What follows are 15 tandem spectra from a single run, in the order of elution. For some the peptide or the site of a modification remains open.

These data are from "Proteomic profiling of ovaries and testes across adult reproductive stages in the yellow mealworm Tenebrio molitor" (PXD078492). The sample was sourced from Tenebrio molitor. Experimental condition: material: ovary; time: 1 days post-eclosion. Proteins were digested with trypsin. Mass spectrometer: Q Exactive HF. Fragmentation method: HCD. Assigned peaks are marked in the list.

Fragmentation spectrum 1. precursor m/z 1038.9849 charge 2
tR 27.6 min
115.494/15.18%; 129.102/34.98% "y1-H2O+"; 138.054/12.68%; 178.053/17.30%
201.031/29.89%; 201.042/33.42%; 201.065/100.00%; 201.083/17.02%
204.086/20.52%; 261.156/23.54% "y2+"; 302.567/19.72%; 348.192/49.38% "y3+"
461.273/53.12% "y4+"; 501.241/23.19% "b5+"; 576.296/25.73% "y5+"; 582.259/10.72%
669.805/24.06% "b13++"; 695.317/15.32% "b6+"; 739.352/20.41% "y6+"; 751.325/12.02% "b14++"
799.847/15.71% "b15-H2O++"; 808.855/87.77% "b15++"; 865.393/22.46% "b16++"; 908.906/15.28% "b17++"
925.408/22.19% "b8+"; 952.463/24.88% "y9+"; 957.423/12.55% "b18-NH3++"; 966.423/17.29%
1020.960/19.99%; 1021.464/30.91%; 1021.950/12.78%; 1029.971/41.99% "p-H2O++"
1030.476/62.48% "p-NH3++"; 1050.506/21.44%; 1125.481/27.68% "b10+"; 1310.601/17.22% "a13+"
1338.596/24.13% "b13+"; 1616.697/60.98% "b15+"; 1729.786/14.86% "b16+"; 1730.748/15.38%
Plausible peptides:
1. GTRGEH[Carbamidomethyl]TEAEGGVYDISNK, probability 0.70

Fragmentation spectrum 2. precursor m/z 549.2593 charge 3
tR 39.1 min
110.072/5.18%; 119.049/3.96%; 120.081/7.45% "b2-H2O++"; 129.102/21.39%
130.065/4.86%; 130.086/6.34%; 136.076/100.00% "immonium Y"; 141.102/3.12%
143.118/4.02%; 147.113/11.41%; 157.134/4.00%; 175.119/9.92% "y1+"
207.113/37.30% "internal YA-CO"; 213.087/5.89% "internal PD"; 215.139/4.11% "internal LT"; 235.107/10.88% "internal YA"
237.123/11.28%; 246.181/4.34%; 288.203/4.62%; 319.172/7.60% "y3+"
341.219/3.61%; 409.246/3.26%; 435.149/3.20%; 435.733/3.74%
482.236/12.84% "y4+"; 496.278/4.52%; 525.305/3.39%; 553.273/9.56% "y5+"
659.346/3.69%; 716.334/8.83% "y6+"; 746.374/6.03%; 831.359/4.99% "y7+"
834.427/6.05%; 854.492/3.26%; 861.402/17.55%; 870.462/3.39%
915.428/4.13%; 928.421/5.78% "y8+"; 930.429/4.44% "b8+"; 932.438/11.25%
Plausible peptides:
1. [Carbamidomethyl]-AKLTC[Carbamidomethyl]SPDYAYGSR, probability 0.70

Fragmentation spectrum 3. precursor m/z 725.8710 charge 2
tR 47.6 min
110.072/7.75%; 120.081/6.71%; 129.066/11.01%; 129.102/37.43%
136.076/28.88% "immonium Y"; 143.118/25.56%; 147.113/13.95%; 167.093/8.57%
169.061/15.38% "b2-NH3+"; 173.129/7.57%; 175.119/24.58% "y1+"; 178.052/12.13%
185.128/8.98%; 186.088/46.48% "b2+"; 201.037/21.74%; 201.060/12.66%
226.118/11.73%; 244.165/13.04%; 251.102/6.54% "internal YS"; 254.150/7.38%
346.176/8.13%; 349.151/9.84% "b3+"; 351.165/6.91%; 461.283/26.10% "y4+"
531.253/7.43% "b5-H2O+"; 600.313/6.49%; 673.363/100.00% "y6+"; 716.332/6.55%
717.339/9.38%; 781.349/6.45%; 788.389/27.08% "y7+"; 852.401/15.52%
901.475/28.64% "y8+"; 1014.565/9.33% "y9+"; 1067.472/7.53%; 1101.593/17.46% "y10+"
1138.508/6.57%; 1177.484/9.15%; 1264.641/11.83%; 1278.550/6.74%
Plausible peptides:
1. GQYSLIDPDGTKR selected as M+1, probability 0.99
Elemental formula: C62H100N18O22; Backbone bonds with an ion: 8 of 12; Source protein: Uncharacterized protein (GEV33_003072, A0A8J6HQE5)

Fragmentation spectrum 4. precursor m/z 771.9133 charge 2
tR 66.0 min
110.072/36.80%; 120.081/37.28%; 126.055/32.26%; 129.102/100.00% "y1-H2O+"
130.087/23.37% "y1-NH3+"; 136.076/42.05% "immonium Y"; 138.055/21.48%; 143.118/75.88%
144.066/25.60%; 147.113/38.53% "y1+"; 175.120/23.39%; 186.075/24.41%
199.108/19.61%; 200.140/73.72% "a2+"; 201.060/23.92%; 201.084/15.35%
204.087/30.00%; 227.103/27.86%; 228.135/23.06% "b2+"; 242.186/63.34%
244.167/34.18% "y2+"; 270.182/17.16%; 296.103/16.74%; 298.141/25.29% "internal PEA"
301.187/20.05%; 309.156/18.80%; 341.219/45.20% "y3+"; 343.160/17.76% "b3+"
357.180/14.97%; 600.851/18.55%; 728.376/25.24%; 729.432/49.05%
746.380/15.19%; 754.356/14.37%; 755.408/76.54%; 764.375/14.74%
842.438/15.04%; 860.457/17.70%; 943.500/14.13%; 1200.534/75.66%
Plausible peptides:
1. [Carbamidomethyl]-GLDPEALTGKYPPK, probability 0.30

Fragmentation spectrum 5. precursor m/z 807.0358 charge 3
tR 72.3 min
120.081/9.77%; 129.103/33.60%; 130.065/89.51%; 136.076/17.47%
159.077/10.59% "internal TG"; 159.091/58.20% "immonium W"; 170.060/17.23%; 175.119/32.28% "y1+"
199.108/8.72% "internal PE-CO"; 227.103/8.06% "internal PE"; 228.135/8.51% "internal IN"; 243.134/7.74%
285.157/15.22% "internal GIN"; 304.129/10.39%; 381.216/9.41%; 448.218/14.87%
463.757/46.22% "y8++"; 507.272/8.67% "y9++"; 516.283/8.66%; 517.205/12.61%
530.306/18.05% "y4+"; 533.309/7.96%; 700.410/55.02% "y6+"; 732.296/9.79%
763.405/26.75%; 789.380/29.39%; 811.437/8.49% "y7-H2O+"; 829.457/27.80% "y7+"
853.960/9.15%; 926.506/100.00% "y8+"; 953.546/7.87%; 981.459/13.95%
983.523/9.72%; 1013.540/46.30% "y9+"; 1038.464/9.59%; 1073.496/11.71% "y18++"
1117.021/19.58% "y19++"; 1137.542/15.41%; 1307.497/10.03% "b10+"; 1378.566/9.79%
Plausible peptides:
1. WSDEC[Carbamidomethyl]RE[Carbamidomethyl]ETGVSPEGINQLR, probability 0.10
2. WSDEC[Carbamidomethyl]REE[Carbamidomethyl]TGVSPEGINQLR, probability 0.10
3. WSDE[Carbamidomethyl]C[Carbamidomethyl]REETGVSPEGINQLR, probability 0.10
4. WSD[Carbamidomethyl]EC[Carbamidomethyl]REETGVSPEGINQLR, probability 0.10
The doubt is over which residue is modified.

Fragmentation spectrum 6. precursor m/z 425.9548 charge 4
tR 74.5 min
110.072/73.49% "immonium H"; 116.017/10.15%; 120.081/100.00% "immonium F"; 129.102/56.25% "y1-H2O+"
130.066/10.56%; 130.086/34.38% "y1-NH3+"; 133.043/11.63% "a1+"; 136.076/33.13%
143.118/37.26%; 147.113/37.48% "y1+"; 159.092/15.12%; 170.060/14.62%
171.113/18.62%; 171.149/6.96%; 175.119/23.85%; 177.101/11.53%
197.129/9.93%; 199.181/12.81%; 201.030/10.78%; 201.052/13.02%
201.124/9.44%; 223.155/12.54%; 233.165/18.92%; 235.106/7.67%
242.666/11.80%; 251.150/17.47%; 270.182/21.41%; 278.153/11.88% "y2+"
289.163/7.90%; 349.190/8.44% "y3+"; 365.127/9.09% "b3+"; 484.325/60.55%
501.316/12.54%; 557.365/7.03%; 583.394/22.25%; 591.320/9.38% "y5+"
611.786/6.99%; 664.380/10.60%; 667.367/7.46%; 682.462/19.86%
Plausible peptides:
1. C[Carbamidomethyl]GFLHLEDHELAMK selected as M+1, probability 0.90
Elemental formula: C74H114N20O22S2; Backbone bonds with an ion: 5 of 13; Source protein: RRM domain-containing protein (GEV33_007274, A0A8J6LB88)

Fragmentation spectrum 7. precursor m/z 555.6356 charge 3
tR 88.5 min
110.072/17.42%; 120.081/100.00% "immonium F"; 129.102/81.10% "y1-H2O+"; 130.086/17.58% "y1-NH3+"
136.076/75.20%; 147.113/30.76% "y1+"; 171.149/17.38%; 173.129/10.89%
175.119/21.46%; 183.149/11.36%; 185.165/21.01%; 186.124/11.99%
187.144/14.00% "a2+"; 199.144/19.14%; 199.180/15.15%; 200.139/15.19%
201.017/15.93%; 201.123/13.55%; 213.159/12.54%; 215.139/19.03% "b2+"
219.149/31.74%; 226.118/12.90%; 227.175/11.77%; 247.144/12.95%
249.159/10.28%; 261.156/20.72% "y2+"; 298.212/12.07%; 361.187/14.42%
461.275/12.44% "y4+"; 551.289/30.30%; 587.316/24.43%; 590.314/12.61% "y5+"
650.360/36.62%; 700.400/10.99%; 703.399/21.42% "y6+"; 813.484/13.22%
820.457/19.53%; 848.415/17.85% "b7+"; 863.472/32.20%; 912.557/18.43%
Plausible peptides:
1. ITFKENDILESINK selected as M+1, probability 0.99
Elemental formula: C74H122N18O25; Backbone bonds with an ion: 7 of 13

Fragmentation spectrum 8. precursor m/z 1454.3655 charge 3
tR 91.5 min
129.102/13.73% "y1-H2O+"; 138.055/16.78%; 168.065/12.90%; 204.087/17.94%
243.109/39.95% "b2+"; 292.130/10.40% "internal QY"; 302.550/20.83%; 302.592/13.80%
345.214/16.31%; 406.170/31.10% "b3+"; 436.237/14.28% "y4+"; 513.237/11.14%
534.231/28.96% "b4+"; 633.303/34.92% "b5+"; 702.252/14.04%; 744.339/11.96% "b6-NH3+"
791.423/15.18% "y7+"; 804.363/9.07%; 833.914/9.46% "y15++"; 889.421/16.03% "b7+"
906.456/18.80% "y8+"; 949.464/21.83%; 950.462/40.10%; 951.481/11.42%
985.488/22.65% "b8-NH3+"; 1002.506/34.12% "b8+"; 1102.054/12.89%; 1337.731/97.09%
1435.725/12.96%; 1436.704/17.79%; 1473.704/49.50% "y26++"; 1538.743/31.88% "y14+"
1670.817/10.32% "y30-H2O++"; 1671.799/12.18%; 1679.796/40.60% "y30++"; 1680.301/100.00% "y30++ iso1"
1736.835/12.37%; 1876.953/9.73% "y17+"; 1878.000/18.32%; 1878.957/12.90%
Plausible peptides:
1. NQYQVQQIPESVPQESEDQQQPIKPVYGTDDQQVSTTK selected as M+1, probability 0.85
Elemental formula: C186H291N51O70; Backbone bonds with an ion: 13 of 37; Source protein: F-box domain-containing protein (GEV33_008839, A0A8J6HHY2)

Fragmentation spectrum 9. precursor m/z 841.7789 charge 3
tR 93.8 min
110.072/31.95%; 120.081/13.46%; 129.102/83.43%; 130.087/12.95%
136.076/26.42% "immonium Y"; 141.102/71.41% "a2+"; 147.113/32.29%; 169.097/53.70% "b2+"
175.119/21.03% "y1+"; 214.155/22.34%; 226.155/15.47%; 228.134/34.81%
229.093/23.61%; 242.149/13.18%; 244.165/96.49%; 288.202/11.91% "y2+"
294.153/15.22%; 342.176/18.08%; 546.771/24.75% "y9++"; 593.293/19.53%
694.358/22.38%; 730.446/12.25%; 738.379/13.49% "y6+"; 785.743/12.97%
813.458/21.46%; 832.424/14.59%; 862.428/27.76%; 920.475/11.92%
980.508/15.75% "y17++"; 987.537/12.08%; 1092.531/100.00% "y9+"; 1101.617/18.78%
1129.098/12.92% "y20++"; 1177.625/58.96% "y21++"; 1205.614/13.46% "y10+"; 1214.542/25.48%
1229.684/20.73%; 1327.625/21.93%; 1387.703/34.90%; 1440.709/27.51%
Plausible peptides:
1. APPPVTPALEDTKIPQEGYTEIR selected as M+1, probability 0.90
Elemental formula: C113H180N28O37; Backbone bonds with an ion: 8 of 22; Source protein: MICOS complex subunit MIC60 (GEV33_005473, A0A8J6HN59)

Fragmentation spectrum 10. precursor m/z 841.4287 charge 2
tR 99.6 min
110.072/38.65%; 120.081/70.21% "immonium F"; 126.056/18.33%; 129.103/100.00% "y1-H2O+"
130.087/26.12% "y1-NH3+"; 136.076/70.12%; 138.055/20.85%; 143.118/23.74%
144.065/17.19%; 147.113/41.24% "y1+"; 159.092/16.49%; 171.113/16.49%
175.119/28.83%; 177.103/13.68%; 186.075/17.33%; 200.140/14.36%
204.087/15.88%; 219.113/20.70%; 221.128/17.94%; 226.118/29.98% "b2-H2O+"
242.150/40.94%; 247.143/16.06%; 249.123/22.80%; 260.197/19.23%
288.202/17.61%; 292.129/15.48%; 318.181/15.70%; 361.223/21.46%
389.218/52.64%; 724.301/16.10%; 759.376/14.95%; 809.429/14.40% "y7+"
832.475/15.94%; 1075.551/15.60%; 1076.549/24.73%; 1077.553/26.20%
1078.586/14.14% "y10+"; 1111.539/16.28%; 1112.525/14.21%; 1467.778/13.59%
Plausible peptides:
1. DKC[Carbamidomethyl]GAAAVVGFMEVVK selected as M+1, probability 0.60

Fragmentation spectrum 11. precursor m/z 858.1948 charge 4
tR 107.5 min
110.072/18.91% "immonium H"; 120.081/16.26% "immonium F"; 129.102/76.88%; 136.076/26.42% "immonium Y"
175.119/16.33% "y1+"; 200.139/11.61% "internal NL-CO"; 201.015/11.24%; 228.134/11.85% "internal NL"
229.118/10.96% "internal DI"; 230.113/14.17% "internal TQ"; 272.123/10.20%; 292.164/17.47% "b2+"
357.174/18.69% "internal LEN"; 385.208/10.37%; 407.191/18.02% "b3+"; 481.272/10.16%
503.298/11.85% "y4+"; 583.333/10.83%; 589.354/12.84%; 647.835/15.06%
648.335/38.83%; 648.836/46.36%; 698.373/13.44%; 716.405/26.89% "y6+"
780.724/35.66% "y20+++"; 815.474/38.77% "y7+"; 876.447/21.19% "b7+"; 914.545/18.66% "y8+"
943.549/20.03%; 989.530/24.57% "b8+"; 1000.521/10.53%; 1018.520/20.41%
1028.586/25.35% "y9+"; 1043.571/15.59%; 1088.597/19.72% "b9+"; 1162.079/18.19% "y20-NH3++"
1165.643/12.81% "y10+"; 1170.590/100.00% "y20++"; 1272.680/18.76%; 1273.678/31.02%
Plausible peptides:
1. YKDILENLVPEDEKEAFTQHNVVNVLTNR selected as M+2, probability 0.90
Elemental formula: C151H239N41O50; Backbone bonds with an ion: 12 of 28; Source protein: CRAL-TRIO domain-containing protein (GEV33_010640, A0A8J6L9N4)

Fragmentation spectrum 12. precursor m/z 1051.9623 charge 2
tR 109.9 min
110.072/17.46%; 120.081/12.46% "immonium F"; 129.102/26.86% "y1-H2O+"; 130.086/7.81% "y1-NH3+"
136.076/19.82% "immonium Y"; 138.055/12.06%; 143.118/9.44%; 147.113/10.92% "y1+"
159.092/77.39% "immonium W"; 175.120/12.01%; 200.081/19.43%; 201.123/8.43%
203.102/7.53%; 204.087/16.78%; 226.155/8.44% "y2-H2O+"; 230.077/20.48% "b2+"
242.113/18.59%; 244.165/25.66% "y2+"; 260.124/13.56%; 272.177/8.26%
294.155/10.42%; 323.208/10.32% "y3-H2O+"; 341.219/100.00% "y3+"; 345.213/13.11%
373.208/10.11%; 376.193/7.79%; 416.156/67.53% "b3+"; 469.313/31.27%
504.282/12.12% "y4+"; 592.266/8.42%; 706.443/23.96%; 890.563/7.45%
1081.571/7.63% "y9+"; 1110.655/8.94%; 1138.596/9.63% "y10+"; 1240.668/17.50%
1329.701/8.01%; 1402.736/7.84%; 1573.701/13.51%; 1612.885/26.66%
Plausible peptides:
1. NDWIC[Carbamidomethyl]DC[Carbamidomethyl]GPGFIYYPPK selected as M+1, probability 0.99
Elemental formula: C97H132N22O27S2; Backbone bonds with an ion: 8 of 16; Source protein: DUF4789 domain-containing protein (GEV33_004102, A0A8J6HQ61)

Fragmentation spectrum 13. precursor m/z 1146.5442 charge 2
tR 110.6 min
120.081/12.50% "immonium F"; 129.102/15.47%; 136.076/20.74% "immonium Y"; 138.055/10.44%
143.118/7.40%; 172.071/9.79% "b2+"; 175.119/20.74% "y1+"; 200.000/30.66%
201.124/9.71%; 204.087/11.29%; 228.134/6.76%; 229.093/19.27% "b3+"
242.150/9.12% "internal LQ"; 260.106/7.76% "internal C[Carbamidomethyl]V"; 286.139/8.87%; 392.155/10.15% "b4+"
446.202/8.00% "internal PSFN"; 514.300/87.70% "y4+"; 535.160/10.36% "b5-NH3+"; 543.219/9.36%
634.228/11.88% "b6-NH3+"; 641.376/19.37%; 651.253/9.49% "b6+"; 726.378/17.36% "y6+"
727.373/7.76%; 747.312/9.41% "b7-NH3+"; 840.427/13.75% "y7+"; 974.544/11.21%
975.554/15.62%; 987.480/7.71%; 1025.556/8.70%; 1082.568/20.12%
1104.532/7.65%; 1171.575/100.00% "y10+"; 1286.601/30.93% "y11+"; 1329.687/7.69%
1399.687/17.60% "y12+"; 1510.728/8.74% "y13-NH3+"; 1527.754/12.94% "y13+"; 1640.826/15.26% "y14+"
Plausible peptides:
1. NGGYC[Carbamidomethyl]VLQIDPSFNPDPIER selected as M+1, probability 0.99
Elemental formula: C100H151N27O33S; Backbone bonds with an ion: 12 of 19; Source protein: Bifunctional purine biosynthesis protein ATIC (GEV33_013507, A0A8J6H7R5)

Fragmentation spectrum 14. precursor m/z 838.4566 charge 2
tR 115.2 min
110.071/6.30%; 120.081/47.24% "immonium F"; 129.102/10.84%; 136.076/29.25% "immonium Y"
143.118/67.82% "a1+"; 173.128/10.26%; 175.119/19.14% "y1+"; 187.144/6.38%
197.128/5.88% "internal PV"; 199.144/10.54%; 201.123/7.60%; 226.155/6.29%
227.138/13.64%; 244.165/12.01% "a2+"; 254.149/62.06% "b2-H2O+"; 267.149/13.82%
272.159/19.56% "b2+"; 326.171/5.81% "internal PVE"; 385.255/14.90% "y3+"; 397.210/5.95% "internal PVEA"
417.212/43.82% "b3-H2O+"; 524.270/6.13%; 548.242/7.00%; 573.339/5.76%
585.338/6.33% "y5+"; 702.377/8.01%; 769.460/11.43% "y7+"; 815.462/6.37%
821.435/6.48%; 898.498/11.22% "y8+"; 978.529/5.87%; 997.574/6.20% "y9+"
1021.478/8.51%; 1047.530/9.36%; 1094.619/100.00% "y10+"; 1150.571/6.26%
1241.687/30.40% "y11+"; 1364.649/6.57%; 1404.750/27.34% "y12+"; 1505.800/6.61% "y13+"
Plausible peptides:
1. [Carbamidomethyl]-LTYFPVEALAEPIR, probability 0.85
Elemental formula: C79H122N18O22; Error: +0.3 ppm; Backbone bonds with an ion: 10 of 13; Source protein: glutathione transferase (GSTs2, A0A077D0C3)

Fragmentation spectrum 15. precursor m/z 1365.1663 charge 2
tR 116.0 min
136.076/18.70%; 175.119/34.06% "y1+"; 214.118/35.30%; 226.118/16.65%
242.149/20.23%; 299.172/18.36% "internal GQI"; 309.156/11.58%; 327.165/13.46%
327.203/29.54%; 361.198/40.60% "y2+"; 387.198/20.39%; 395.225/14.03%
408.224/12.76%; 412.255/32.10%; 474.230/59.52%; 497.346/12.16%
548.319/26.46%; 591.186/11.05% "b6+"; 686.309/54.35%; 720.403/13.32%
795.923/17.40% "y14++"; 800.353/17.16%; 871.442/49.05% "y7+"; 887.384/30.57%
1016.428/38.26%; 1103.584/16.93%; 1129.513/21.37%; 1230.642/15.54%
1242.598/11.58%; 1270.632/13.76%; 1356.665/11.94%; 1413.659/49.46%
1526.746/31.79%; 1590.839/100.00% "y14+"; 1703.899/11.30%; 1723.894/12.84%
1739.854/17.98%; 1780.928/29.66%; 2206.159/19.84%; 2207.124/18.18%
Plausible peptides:
1. SGESDDSVTFLPPANVQLPGQIDWR selected as M+1, probability 0.90
Elemental formula: C120H182N32O41; Backbone bonds with an ion: 5 of 24